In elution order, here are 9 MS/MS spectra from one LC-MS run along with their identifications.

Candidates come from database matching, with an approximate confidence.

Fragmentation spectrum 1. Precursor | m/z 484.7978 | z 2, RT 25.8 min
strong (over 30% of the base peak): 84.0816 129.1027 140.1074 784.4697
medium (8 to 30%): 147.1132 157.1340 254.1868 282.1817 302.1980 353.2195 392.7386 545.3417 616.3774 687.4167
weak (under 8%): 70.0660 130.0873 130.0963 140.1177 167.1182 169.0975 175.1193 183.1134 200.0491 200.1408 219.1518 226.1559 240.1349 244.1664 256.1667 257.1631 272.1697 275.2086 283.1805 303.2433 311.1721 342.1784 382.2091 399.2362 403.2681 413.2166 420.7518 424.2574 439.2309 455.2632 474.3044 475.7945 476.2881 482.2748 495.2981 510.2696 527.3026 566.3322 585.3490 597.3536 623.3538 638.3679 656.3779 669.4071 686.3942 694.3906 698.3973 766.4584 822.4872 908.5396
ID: K(prop)PAAAAGAKK, 85%; (prop)-KPAAAAGAKK, 5%
Theoretical neutral mass: 967.5815 Da
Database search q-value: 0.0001
Observed mass: 967.581 Da
Assigned peaks under the best match:
* 70.0660 = Imm-P
* 84.0816 = Imm-K-NH3
* 129.1027 = y1-H2O
* 130.0873 = y1-NH3
* 147.1132 = y1
* 157.1340 = a1
* 169.0975 = int PA
* 200.1408 = int AK
* 240.1349 = int PAA
* 254.1868 = a2
* 257.1631 = int GAK
* 275.2086 = y2
* 282.1817 = b2
* 311.1721 = int PAAA
* 353.2195 = b3
* 382.2091 = int PAAAA
* 392.7386 = y9^2+
* 403.2681 = y4
* 424.2574 = b4
* 439.2309 = int PAAAAG
* 474.3044 = y5
* 475.7945 = parent-H2O^2+
* 476.2881 = parent-NH3^2+
* 495.2981 = b5
* 545.3417 = y6
* 566.3322 = b6
* 616.3774 = y7
* 623.3538 = b7
* 687.4167 = y8
* 694.3906 = b8
* 784.4697 = y9
* 822.4872 = b9

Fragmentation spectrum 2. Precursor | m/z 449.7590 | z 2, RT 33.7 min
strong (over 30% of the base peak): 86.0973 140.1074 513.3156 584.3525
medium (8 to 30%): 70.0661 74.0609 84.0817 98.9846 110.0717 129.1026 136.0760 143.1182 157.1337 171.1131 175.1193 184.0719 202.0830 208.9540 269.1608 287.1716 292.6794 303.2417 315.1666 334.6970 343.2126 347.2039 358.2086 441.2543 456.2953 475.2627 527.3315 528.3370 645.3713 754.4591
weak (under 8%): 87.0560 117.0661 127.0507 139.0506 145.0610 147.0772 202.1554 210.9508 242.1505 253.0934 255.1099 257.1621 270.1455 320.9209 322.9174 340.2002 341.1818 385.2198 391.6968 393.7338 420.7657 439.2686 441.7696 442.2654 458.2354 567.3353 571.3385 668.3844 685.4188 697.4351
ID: GSGLAGPK(prop)R, 85%; another sequence or form, 15%
Theoretical neutral mass: 897.5032 Da
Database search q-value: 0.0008
Observed mass: 897.503 Da
Assigned peaks:
* 70.0661 = Imm-P
* 86.0973 = Imm-L/I
* 117.0661 = a2
* 127.0507 = b2-H2O
* 143.1182 = int GL-CO
* 145.0610 = b2
* 171.1131 = int GL
* 175.1193 = y1
* 184.0719 = b3-H2O
* 202.0830 = b3
* 242.1505 = int GLA
* 257.1621 = y4^2+
* 287.1716 = a4
* 292.6794 = y5^2+
* 315.1666 = b4
* 439.2686 = y3-NH3
* 456.2953 = y3
* 513.3156 = y4
* 584.3525 = y5
* 697.4351 = y6
* 754.4591 = y7

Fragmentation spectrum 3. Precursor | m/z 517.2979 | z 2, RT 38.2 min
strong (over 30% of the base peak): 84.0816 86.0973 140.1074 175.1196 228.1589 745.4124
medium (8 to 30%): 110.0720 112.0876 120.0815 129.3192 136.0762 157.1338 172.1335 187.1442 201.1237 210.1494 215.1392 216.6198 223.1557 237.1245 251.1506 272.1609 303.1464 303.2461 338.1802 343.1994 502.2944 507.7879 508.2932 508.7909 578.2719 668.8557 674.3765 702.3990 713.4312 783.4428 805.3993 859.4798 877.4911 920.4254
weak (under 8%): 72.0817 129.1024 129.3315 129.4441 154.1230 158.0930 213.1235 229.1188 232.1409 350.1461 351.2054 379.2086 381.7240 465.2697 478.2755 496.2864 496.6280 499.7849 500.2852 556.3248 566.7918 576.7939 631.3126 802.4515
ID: SK(prop)AGRVFGR, 90%
Theoretical neutral mass: 1032.5829 Da
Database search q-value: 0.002
Observed mass: 1032.581 Da
Assigned peaks:
* 72.0817 = Imm-V
* 112.0876 = Imm-R-NH3
* 120.0815 = Imm-F
* 158.0930 = y1-NH3
* 175.1196 = y1
* 232.1409 = y2
* 272.1609 = b2
* 343.1994 = b3
* 379.2086 = y3
* 381.7240 = y7^2+
* 465.2697 = y8-NH3^2+
* 478.2755 = y4
* 508.2932 = parent-H2O^2+
* 508.7909 = parent-NH3^2+
* 556.3248 = b5
* 674.3765 = y6-NH3
* 745.4124 = y7-NH3
* 802.4515 = b7
* 859.4798 = b8

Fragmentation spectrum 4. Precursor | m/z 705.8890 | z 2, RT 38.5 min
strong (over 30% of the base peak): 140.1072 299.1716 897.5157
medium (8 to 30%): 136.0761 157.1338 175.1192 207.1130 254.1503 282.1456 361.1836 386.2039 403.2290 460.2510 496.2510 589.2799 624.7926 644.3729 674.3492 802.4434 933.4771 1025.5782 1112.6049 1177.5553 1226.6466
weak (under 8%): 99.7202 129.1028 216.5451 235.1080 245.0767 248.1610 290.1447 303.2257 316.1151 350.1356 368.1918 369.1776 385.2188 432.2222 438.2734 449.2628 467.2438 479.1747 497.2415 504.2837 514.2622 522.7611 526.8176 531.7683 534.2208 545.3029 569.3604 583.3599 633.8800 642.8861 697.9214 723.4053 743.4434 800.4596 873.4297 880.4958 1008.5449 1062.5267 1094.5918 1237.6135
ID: K(prop)NSQPGVK(prop)VADR, 90%
Theoretical neutral mass: 1409.7627 Da
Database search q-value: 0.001
Observed mass: 1409.763 Da
Assigned peaks:
* 157.1338 = a1
* 175.1192 = y1
* 254.1503 = int PGV
* 282.1456 = b2-NH3
* 290.1447 = y2
* 299.1716 = b2
* 361.1836 = y3
* 368.1918 = b3-H2O
* 369.1776 = b3-NH3
* 386.2039 = b3
* 438.2734 = int PGVK(prop)
* 449.2628 = y8^2+
* 460.2510 = y4
* 496.2510 = b4-H2O
* 497.2415 = b4-NH3
* 504.2837 = y9-H2O^2+
* 514.2622 = b4
* 644.3729 = y5
* 743.4434 = y6
* 800.4596 = y7
* 880.4958 = y8-NH3
* 897.5157 = y8
* 1008.5449 = y9-NH3
* 1025.5782 = y9
* 1094.5918 = y10-H2O
* 1112.6049 = y10
* 1226.6466 = y11

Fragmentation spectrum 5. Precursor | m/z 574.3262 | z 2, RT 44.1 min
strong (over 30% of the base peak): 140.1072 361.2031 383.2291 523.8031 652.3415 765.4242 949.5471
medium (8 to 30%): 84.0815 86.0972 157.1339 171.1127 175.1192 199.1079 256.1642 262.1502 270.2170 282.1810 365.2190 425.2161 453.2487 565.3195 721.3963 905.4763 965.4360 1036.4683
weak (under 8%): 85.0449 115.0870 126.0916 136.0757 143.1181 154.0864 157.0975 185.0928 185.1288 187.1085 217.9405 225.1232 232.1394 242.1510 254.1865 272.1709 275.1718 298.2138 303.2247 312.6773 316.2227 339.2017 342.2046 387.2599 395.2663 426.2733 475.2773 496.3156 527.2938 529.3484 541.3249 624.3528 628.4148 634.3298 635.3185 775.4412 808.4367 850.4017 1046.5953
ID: TPK(prop)IQVYSR, 90%
Theoretical neutral mass: 1146.6397 Da
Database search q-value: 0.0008
Observed mass: 1146.638 Da
Assigned peaks:
* 86.0972 = Imm-L/I
* 136.0757 = Imm-Y
* 171.1127 = a2
* 175.1192 = y1
* 199.1079 = b2
* 242.1510 = int IQ
* 254.1865 = int PK(prop)-CO
* 262.1502 = y2
* 270.2170 = int K(prop)I-CO
* 282.1810 = int PK(prop)
* 298.2138 = int K(prop)I
* 365.2190 = b3-H2O
* 383.2291 = b3
* 395.2663 = int PK(prop)I
* 425.2161 = y3
* 426.2733 = int K(prop)IQ
* 475.2773 = y7^2+
* 496.3156 = b4
* 523.8031 = y8^2+
* 565.3195 = parent-H2O^2+
* 634.3298 = y5-H2O
* 635.3185 = y5-NH3
* 652.3415 = y5
* 765.4242 = y6
* 949.5471 = y7
* 1046.5953 = y8

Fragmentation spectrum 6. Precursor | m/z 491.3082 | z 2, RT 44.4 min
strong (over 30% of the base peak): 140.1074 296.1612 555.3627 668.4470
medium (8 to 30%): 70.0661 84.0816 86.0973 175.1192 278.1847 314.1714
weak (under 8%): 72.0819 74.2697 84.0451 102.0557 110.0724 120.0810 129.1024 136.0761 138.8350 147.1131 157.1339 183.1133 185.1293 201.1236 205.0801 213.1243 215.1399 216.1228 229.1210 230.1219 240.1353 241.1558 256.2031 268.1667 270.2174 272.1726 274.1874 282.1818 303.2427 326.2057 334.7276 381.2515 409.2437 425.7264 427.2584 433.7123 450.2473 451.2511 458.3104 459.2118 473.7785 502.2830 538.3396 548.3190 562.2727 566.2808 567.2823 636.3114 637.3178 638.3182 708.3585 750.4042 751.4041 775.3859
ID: EK(prop)LPK(prop)VR, 90%
Theoretical neutral mass: 980.6019 Da
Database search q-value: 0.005
Observed mass: 980.602 Da
Assigned peaks:
* 70.0661 = Imm-P
* 72.0819 = Imm-V
* 84.0451 = Imm-E-H2O
* 86.0973 = Imm-L/I
* 102.0557 = a1
* 175.1192 = y1
* 274.1874 = y2
* 278.1847 = y4^2+
* 282.1818 = int PK(prop)
* 296.1612 = b2-H2O
* 314.1714 = b2
* 334.7276 = y5^2+
* 381.2515 = int PK(prop)V
* 409.2437 = b3-H2O
* 427.2584 = b3
* 458.3104 = y3
* 538.3396 = y4-NH3
* 555.3627 = y4
* 668.4470 = y5

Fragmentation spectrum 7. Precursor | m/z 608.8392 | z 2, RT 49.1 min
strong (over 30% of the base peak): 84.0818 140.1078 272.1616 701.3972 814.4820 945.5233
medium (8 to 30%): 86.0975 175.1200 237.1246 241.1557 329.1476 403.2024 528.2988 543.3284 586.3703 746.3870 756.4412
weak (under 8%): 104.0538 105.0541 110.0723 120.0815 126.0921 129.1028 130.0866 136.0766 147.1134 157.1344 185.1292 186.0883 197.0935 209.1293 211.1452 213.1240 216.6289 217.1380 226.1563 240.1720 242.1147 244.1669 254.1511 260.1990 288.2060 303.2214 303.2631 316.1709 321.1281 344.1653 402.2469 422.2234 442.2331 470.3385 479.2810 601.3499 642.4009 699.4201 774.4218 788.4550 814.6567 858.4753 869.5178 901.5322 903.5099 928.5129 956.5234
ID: SK(prop)MIDK(prop)NLR, 90%
Theoretical neutral mass: 1215.6645 Da
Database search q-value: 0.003
Observed mass: 1215.664 Da
Assigned peaks:
* 86.0975 = Imm-L/I
* 104.0538 = Imm-M
* 175.1200 = y1
* 244.1669 = a2
* 254.1511 = b2-H2O
* 272.1616 = b2
* 288.2060 = y2
* 316.1709 = int K(prop)M
* 402.2469 = y3
* 403.2024 = b3
* 586.3703 = y4
* 701.3972 = y5
* 814.4820 = y6
* 945.5233 = y7

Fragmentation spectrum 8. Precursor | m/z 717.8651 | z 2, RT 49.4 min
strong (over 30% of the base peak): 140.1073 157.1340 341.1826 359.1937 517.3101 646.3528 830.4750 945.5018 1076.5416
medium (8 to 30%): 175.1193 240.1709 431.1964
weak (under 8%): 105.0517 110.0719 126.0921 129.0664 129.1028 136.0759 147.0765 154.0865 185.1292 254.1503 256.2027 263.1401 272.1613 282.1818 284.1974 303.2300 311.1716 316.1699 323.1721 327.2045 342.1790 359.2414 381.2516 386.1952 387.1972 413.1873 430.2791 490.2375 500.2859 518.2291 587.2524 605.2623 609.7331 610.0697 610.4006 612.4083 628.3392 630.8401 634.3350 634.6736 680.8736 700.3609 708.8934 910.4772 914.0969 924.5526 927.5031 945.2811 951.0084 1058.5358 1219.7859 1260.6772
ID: SSK(prop)MDLAESAK(prop)R, 90%
Theoretical neutral mass: 1433.7184 Da
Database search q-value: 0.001
Observed mass: 1433.716 Da
Assigned peaks:
* 147.0765 = a2
* 157.1340 = int LA-CO
* 175.1193 = y1
* 185.1292 = int LA
* 254.1503 = int SK(prop)-H2O
* 272.1613 = int SK(prop)
* 316.1699 = int K(prop)M
* 341.1826 = b3-H2O
* 359.1937 = b3
* 359.2414 = y2
* 430.2791 = y3
* 431.1964 = int K(prop)MD
* 490.2375 = b4
* 500.2859 = y4-NH3
* 517.3101 = y4
* 518.2291 = int SK(prop)MD
* 587.2524 = b5-H2O
* 605.2623 = b5
* 628.3392 = y5-H2O
* 630.8401 = y10^2+
* 646.3528 = y5
* 700.3609 = y6-NH3
* 830.4750 = y7
* 945.5018 = y8
* 1058.5358 = y9-H2O
* 1076.5416 = y9
* 1260.6772 = y10

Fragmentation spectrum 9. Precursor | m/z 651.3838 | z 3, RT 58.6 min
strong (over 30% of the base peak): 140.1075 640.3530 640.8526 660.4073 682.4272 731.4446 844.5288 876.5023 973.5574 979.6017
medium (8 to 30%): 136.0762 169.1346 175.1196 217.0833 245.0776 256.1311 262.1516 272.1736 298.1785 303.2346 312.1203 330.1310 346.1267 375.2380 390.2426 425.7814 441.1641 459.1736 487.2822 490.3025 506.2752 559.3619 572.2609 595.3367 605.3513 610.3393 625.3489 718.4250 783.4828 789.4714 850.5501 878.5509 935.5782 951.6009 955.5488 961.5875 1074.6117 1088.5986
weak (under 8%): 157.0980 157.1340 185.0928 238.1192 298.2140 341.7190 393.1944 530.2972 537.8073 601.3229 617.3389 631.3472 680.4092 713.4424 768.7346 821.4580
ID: VLRK(prop)EPVTPSALVLMSR, 90%
Theoretical neutral mass: 1951.1289 Da
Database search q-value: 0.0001
Observed mass: 1951.130 Da
Assigned peaks:
* 157.0980 = int PS-CO
* 175.1196 = y1
* 185.0928 = int PS
* 238.1192 = int PSA-H2O
* 256.1311 = int PSA
* 262.1516 = y2
* 298.1785 = int PVT
* 341.7190 = b5^2+
* 390.2426 = b6^2+
* 393.1944 = y3
* 487.2822 = y9^2+
* 490.3025 = b8^2+
* 506.2752 = y4
* 537.8073 = y10^2+
* 605.3513 = y5
* 682.4272 = b5
* 718.4250 = y6
* 789.4714 = y7
* 876.5023 = y8
* 878.5509 = b7
* 951.6009 = a8
* 955.5488 = y9-H2O
* 961.5875 = b8-H2O
* 973.5574 = y9
* 979.6017 = b8
* 1074.6117 = y10

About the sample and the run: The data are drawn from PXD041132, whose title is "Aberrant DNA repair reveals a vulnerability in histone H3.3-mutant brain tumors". Sample from Homo sapiens. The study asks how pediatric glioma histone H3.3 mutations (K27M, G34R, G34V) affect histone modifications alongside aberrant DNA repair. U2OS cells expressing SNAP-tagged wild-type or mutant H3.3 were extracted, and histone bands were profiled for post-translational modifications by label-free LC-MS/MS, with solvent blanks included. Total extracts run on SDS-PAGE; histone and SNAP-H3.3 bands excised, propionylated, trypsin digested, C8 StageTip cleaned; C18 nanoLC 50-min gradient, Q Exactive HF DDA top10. Recorded for this sample: strain: U2OS; material: cells (histone gel bands from total extract). The protein sample was treated with trypsin for digestion. The instrument in this experiment was Q Exactive HF; ions were fragmented by HCD.